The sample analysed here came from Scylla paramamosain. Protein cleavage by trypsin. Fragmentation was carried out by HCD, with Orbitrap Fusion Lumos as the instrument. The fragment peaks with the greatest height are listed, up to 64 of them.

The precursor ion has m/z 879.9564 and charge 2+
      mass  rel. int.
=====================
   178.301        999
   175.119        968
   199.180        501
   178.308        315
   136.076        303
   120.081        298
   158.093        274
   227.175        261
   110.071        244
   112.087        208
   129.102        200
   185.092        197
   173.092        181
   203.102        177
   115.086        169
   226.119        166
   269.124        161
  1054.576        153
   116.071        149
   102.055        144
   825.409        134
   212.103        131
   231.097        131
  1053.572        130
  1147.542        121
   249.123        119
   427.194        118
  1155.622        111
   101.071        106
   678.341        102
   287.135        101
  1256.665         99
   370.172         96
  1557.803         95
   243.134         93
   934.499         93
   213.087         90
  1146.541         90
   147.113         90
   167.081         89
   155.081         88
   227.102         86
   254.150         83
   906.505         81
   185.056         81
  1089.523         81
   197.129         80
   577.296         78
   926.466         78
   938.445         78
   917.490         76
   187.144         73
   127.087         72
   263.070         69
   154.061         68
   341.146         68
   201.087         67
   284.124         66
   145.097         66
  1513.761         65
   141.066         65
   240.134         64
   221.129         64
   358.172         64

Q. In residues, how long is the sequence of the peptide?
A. Length: 15 residues.

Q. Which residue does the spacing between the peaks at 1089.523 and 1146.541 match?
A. Subtraction gives 57.018, which matches the residue mass of glycine (G) (57.021).

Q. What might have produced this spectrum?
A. ILTERGYTFTTTAER, very high

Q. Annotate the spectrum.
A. immonium E (102.055) | immonium R-NH3 (112.087) | immonium F (120.081) | immonium Y (136.076) | y(1)-NH3 (158.093) | y(1) (175.119) | a(2) (199.180) | b(2) (227.175) | y(2)-NH3 (287.135) | y(3)-NH3 (358.172) | y(5) (577.296) | y(6) (678.341) | y(7) (825.409) | a(8) (906.505) | y(8) (926.466) | b(8) (934.499) | y(9) (1089.523) | y(10) (1146.541) | y(10) iso1 (1147.542)

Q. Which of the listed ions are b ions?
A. b2 and b8.

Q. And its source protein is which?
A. Actin (O3P69_001033, A0AAW0UNA2), residues 193 to 207; the same sequence is also encoded elsewhere (other genes: 5).

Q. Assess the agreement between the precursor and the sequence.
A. The calculated m/z comes out at 879.9547, for an error of +2.0 ppm.

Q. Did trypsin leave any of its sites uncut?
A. 1 left uncut: after R5.